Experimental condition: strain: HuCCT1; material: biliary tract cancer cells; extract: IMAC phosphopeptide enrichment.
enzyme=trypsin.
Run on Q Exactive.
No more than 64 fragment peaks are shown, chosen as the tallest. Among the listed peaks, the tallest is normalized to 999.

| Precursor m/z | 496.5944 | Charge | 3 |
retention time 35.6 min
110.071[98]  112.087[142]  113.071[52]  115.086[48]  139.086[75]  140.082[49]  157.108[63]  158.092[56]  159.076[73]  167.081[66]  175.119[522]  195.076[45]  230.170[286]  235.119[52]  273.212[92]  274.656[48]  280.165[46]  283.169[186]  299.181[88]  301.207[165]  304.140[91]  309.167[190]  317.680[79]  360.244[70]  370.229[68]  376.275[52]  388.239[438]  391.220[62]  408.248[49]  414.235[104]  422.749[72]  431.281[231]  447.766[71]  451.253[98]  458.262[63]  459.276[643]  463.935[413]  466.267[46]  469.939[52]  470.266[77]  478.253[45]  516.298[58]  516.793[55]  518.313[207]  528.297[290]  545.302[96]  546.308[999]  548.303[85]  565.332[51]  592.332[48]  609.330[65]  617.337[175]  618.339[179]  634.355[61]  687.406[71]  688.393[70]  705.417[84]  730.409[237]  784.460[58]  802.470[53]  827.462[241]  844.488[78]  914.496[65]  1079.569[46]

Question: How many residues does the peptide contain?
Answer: Length: 11 residues.

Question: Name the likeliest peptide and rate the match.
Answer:
- (+229.16)-ASASPLS(+79.97)PHRR, probability 0.99

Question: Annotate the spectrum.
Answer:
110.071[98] [imm(H)]  112.087[142] [imm(R-NH3)]  113.071[52] [?]  115.086[48] [?]  139.086[75] [?]  140.082[49] [?]  157.108[63] [y1-H2O]  158.092[56] [y1-NH3]  159.076[73] [internal SA]  167.081[66] [?]  175.119[522] [y1]  195.076[45] [?]  230.170[286] [intact tag]  235.119[52] [internal PH]  273.212[92] [a1]  274.656[48] [y4-NH3^2]  280.165[46] [?]  283.169[186] [y4^2]  299.181[88] [?]  301.207[165] [b1]  304.140[91] [?]  309.167[190] [?]  317.680[79] [y5-H3PO4^2]  360.244[70] [a2]  370.229[68] [b2-H2O]  376.275[52] [?]  388.239[438] [b2]  391.220[62] [internal PHR]  408.248[49] [?]  414.235[104] [?]  422.749[72] [y7-H3PO4^2]  431.281[231] [a3]  447.766[71] [?]  451.253[98] [y3-NH3]  458.262[63] [?]  459.276[643] [b3]  463.935[413] [parent-H3PO4^3]  466.267[46] [y8-H3PO4^2]  469.939[52] [?]  470.266[77] [?]  478.253[45] [?]  516.298[58] [?]  516.793[55] [?]  518.313[207] [a4]  528.297[290] [b4-H2O]  545.302[96] [y10-H3PO4^2]  546.308[999] [b4]  548.303[85] [y4-NH3]  565.332[51] [y4]  592.332[48] [?]  609.330[65] [?]  617.337[175] [?]  618.339[179] [?]  634.355[61] [y5-H3PO4]  687.406[71] [?]  688.393[70] [?]  705.417[84] [?]  730.409[237] [?]  784.460[58] [?]  802.470[53] [?]  827.462[241] [?]  844.488[78] [y7-H3PO4]  914.496[65] [?]  1079.569[46] [?]

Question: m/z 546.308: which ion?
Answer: The m/z 546.308 peak is b4, meaning the first 4 residues (ASAS), charge 1+.

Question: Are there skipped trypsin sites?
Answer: The sequence shows 1: after R10.

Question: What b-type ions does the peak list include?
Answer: b1, b2, b3 and b4.